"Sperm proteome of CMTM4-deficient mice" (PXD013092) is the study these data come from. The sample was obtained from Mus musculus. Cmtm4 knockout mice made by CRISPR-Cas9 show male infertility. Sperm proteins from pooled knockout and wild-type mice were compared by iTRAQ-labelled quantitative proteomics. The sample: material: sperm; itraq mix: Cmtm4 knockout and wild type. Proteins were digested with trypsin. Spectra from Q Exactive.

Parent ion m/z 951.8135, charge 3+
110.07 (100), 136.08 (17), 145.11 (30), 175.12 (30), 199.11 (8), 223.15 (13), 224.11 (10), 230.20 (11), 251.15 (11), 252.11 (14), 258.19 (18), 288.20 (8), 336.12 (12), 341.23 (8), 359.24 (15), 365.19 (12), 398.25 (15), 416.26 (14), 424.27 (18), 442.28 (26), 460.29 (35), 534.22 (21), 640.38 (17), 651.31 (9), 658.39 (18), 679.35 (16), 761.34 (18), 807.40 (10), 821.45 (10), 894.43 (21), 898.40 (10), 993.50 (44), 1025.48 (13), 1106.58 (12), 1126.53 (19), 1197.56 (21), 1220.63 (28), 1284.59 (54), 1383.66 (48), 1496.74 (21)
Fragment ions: none
Rank 1: none found
Measured neutral mass: 2852.419 Da